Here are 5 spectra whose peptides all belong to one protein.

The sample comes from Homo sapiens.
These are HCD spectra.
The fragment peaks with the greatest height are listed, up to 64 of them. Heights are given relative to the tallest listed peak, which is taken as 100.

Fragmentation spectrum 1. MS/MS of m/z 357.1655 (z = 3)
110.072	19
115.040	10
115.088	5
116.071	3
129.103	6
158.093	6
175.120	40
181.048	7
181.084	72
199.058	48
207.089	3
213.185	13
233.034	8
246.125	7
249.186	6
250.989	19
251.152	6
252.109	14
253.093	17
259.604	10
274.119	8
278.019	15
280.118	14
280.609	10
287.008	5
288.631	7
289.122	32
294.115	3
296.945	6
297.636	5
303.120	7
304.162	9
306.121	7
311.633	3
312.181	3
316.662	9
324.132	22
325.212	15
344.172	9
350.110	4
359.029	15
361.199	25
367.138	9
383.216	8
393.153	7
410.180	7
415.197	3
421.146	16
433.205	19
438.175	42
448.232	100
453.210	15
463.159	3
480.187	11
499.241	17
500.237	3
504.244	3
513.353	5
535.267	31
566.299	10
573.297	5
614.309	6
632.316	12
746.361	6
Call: ADHNPSSWR
Reliability: almost certain, 99%
Other contenders: none found
Peaks accounted for:
448.23	y(3)
438.18	b(4)
175.12	y(1)
535.27	y(4)
361.20	y(2)
324.13	b(3)
110.07	imm(H)
433.21	y(7)-H2O++
253.09	int DH
421.15	b(4)-NH3
252.11	int HN
632.32	y(5)
259.60	b(5)-NH3++
316.66	y(5)++
344.17	y(2)-NH3
367.14	int DHN
274.12	int SW
303.12	b(6)-NH3++
246.13	int SW-CO
306.12	b(3)-H2O
410.18	a(4)
614.31	y(5)-H2O
158.09	y(1)-NH3
746.36	y(6)
311.63	b(6)++

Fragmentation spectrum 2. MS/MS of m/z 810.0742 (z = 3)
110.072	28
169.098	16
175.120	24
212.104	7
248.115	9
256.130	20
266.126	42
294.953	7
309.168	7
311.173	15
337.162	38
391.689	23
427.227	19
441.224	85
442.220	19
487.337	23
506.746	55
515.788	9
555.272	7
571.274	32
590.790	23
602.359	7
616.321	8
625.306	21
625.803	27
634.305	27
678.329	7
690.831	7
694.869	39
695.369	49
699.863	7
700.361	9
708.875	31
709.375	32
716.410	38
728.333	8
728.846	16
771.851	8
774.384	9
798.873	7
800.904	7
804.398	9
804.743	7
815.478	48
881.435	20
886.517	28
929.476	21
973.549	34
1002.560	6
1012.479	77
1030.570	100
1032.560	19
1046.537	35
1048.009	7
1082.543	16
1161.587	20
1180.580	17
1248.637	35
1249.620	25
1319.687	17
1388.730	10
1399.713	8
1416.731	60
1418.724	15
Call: GAHAPHPNVMPASMGSAVNDALKR
Reliability: almost certain, 99%
Other contenders: none found
Peaks accounted for:
1030.57	y(10)
441.22	b(9)++
1012.48	b(10)
1416.73	y(14)
506.75	b(10)++
815.48	y(7)
266.13	b(3)
337.16	b(4)
716.41	y(6)
1046.54	y(20)++
1248.64	y(12)
973.55	y(9)
709.38	y(14)++ isotope
571.27	b(6)
708.88	y(14)++
886.52	y(8)
110.07	imm(H)
634.31	b(13)++
625.80	b(13)-H2O++ isotope
175.12	y(1)
391.69	b(8)++
487.34	y(4)
590.79	b(12)++
929.48	y(18)++
625.31	b(13)-H2O++
256.13	int PAS
881.44	b(9)
1180.58	b(12)
1319.69	y(13)
169.10	int AP
311.17	int PNV
804.40	prec-NH3+++
515.79	y(10)++
248.12	b(3)-H2O
774.38	y(15)++
700.36	y(14)-NH3++
771.85	b(16)++
728.33	b(15)++
1399.71	y(14)-NH3
555.27	b(11)++
212.10	int PN
309.17	a(4)
602.36	y(5)
690.83	b(14)-H2O++
699.86	y(14)-H2O++

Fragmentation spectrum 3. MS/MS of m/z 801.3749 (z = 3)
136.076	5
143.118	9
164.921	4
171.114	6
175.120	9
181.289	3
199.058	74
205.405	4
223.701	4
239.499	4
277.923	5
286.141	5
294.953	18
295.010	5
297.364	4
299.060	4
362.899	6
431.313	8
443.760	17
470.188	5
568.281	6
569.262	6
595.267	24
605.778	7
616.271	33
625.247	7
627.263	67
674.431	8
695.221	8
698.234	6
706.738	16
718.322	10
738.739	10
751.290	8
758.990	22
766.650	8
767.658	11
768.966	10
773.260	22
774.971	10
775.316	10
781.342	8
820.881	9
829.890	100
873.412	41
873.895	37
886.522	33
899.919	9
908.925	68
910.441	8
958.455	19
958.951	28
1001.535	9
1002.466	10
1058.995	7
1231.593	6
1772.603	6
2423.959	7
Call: GLDNSVASPGTGDDDDPDKDKKR
Reliability: almost certain, 99%
Other contenders: none found
Peaks accounted for:
829.89	y(15)++
908.93	y(17)++
873.41	y(16)++
886.52	y(7)
958.95	y(18)++ isotope
958.46	y(18)++
443.76	y(7)++
899.92	y(17)-H2O++
820.88	y(15)-H2O++
1001.54	y(8)
175.12	y(1)
143.12	a(2)
674.43	y(5)
431.31	y(3)
1059.00	y(20)++
1231.59	y(10)
569.26	b(6)-NH3
171.11	b(2)
568.28	b(6)-H2O
286.14	b(3)
470.19	b(5)-NH3

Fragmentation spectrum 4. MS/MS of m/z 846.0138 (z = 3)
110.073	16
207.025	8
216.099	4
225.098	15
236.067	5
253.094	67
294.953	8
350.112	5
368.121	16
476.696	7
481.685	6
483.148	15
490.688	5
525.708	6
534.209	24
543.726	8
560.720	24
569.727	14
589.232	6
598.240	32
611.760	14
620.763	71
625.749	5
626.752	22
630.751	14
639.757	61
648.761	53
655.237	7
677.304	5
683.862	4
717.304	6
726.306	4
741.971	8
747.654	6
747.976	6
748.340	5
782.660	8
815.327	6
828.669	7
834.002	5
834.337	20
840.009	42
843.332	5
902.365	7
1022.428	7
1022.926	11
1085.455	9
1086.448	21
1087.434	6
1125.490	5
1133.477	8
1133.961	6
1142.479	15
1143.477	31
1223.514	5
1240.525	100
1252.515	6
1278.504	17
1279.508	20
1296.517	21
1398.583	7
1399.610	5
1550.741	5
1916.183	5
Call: DHDDATSTHSAGTPGPSSGGHASQSGD
Reliability: almost certain, 99%
Other contenders: none found
Peaks accounted for:
1240.53	y(14)
620.76	y(14)++
253.09	b(2)
639.76	b(13)-H2O++
648.76	b(13)++
840.01	prec-H2O+++
598.24	b(12)++
1143.48	y(13)
534.21	b(10)++
560.72	b(11)-H2O++
1086.45	y(12)
1296.52	b(13)
1279.51	b(13)-H2O isotope
1278.50	b(13)-H2O
110.07	imm(H)
368.12	b(3)
225.10	a(2)
1142.48	y(25)++
483.15	b(4)
569.73	b(11)++
611.76	y(14)-H2O++
1022.93	b(22)++ isotope
543.73	y(12)++
1133.48	y(25)-H2O++
1398.58	y(16)
902.37	y(10)
655.24	b(6)
1022.43	b(22)++
589.23	b(12)-H2O++
815.33	y(9)
1133.96	y(25)-NH3++
481.69	b(9)-H2O++
490.69	b(9)++
350.11	b(3)-H2O
1223.51	y(14)-NH3
726.31	y(17)-H2O++
216.10	int SQ

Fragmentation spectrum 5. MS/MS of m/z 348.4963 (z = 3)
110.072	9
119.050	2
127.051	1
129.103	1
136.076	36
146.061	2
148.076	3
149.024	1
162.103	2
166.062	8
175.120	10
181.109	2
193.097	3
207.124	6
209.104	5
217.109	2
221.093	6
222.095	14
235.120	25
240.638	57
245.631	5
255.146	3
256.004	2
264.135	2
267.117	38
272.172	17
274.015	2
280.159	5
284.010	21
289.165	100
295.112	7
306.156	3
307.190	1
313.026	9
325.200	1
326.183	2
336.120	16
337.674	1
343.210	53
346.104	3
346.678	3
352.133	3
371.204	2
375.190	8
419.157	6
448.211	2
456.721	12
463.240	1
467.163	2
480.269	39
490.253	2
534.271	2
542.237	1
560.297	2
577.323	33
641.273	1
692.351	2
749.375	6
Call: MYGDPHAPR
Reliability: almost certain, 99%
Other contenders: none found
Peaks accounted for:
289.17	y(5)++
240.64	y(4)++
343.21	y(3)
480.27	y(4)
267.12	a(2)
136.08	imm(Y)
577.32	y(5)
235.12	int PH
272.17	y(2)
336.12	int YGD
456.72	y(8)++
175.12	y(1)
110.07	imm(H)
375.19	y(7)++
295.11	b(2)
749.38	y(7)
207.12	int PH-CO
221.09	int YG
209.10	int HA
193.10	int YG-CO
255.15	y(2)-NH3
352.13	b(3)
346.68	y(6)++
306.16	int PHA
448.21	y(8)-NH3++
467.16	b(4)
181.11	int HA-CO
692.35	y(6)
560.30	y(5)-NH3
326.18	y(3)-NH3
463.24	y(4)-NH3
337.67	y(6)-H2O++
325.20	y(3)-H2O

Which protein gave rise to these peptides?
Homeobox protein Meis2 (MEIS2, O14770).

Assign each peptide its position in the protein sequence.
MYGDPHAPR (23-31), GAHAPHPNVMPASMGSAVNDALKR (52-75), ADHNPSSWR (211-219), DHDDATSTHSAGTPGPSSGGHASQSGD (220-246), GLDNSVASPGTGDDDDPDKDKKR (254-276).

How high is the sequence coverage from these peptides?
92 of 477 residues (19%).